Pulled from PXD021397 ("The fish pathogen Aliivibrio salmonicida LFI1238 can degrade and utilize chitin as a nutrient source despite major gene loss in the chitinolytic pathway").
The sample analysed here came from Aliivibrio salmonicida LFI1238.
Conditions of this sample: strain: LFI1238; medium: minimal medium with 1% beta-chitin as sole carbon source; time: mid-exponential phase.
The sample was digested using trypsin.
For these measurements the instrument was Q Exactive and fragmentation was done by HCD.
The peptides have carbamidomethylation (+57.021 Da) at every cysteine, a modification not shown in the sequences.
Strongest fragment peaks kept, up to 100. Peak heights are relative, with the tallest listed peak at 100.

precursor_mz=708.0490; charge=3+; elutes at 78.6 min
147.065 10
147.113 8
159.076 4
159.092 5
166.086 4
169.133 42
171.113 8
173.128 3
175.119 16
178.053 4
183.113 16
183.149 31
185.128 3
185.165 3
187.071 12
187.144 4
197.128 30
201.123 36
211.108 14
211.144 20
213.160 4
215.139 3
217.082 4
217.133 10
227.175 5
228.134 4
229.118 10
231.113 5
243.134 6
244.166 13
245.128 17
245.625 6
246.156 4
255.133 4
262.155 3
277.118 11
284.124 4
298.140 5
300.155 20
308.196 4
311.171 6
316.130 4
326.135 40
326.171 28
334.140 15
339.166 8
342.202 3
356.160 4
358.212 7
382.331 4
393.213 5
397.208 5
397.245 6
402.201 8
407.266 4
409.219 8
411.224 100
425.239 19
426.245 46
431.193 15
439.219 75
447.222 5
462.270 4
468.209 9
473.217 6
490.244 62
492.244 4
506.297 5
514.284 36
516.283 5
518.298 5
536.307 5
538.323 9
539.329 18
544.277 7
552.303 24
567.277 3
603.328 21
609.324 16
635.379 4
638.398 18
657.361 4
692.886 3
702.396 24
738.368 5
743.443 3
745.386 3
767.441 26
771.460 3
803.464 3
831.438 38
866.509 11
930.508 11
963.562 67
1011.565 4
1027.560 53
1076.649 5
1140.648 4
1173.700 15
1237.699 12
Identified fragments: y1 = 175.12 | a2 = 183.11 | b2 = 211.11 | y4++ = 245.63 | y2 = 246.16 | a3 = 298.14 | int(LGE) = 300.16 | int(PLP) = 308.20 | int(PM[Oxidation]A) = 316.13 | b3 = 326.14 | int(PVE) = 326.17 | int(GEF) = 334.14 | int(DIL) = 342.20 | int(FPL) = 358.21 | int(PLPV) = 407.27 | a4 = 411.22 | int(PVEV) = 425.24 | y4-CH4SO = 426.25 | int(GEFP) = 431.19 | b4 = 439.22 | int(LGEF) = 447.22 | y4-NH3 = 473.22 | y4 = 490.24 | y9++ = 514.28 | int(PLPVE) = 536.31 | int(PVEVI) = 538.32 | y5-CH4SO = 539.33 | b5 = 552.30 | y5 = 603.33 | b6 = 609.32 | int(PLPVEV) = 635.38 | y6-CH4SO = 638.40 | y12++ = 692.89 | y6 = 702.40 | b7 = 738.37 | y7-CH4SO = 767.44 | y7 = 831.44 | y8-CH4SO = 866.51 | y8 = 930.51 | y9-CH4SO = 963.56 | y9 = 1027.56 | y10-CH4SO = 1076.65 | y10 = 1140.65 | y11-CH4SO = 1173.70 | y11 = 1237.70
Potential peptides:
* [Gln->pyro-Glu]-QVDILGEFPLPVEVIPM[Oxidation]AR	0.99
Theoretical neutral mass: 2121.1180 Da
Intensity explained: 68%
Organism: Aliivibrio salmonicida
Observed mass: 2121.125 Da
Stretches of unproven order: Q1-V2, P16-M17